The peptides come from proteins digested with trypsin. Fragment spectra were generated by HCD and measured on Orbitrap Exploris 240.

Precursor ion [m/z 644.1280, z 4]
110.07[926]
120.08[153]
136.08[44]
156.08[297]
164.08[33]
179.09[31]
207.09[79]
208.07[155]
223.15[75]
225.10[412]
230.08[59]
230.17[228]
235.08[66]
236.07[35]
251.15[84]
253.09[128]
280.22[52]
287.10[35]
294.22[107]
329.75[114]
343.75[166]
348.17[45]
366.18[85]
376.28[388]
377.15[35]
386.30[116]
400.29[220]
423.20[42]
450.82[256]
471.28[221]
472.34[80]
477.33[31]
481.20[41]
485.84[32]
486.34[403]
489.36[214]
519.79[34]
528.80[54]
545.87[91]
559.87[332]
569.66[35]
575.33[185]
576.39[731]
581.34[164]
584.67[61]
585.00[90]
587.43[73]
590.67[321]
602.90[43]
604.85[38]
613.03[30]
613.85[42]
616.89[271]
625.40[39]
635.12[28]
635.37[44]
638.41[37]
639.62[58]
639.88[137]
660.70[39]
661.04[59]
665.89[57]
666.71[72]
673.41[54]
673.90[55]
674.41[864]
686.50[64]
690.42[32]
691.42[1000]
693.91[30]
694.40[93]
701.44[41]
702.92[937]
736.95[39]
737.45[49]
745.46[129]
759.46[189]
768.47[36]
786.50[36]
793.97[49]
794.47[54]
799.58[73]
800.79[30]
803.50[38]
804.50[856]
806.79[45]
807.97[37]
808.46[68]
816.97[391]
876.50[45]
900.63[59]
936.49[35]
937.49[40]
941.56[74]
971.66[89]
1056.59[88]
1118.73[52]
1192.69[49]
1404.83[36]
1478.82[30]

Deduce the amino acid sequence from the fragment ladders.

The precursor is at m/z 644.1280, its charge is 4+, and its neutral mass is 2572.483 Da.

y series, read from the C-terminus, starting from water plus a proton (19.018):
y1 376.28: +357.26 = K(+229.16)
y2 489.36: +113.08 = L/I
y3 576.39: +87.03 = S
y4 691.42: +115.03 = D
y5 804.50: +113.08 = L/I
y6 941.56: +137.06 = H
y7 1056.59: +115.03 = a mass that would fit D
Delta mass, final y ion to intact peptide (MH+): 1516.90 = an unresolved gap

From a start of one proton (1.007), the b ions read from the N-terminal end:
b1 587.43: +586.42 = K(+229.16) with the terminal +229.16
b2 686.50: +99.07 = V
b3 799.58: +113.08 = L/I
b4 900.63: +101.05 = T
b5 971.66: +71.03 = A
b6 1118.73: +147.07 = F
b? 1404.83: +286.10 = an unresolved gap

Across the two ladders, b 1404.83 to the complement of y 1056.59: 113.08 = L/I

The steps fix (tmt)-K(tmt)VLTAF<gap 286.10>L<gap 115.03>HLDSLK(tmt), where a mass stands for residues that they leave open. L is written for L/I.

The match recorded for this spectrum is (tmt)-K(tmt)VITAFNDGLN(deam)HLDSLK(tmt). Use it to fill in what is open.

Gap 286.10 -> NDG (286.091)
Gap 115.03 -> N(deam) (115.027)
Whole peptide: calculated 2572.483 Da, measured 2572.483.

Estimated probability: 99%
Annotation: 691.42 y4 | 702.92 b9^2 | 110.07 immonium H | 674.41 b8^2 | 804.50 y5 | 576.39 y3 | 225.10 internal-N(deam)H-CO | 486.34 b5^2 | 816.97 b11^2 | 376.28 y1 | 559.87 b6^2 | 590.67 b12^3 | 616.89 b7^2 | 450.82 b4^2 | 230.17 cleaved tag | 471.28 y6^2 | 400.29 b3^2 | 489.36 y2 | 759.46 b10^2 | 343.75 b2^2 | 120.08 immonium F | 639.88 prec-NH3^4 | 253.09 internal-N(deam)H | 294.22 b1^2 | 694.40 b9-NH3^2 | 971.66 b5 | 1056.59 y7 | 366.18 internal-LN(deam)H | 251.15 internal-HL | 472.34 y2-NH3 | 223.15 internal-HL-CO | 941.56 y6 | 799.58 b3 | 587.43 b1 | 666.71 b14^3 | 808.46 b11-NH3^2 | 686.50 b2 | 230.08 internal-ND | 900.63 b4 | 639.62 prec-H2O^4 | 665.89 b8-NH3^2 | 528.80 y7^2 | 673.41 y4-H2O | 1118.73 b6 | 876.50 b12-H2O^2 | 423.20 internal-GLN(deam)H | 613.85 y9^2 | 481.20 internal-N(deam)HLD | 604.85 y9-H2O^2 | 807.97 b11-H2O^2 | 786.50 y5-H2O | 1404.83 b9 | 287.10 internal-NDG | 377.15 internal-FND | 519.79 y7-H2O^2 | 477.33 b5-H2O^2 | 693.91 b9-H2O^2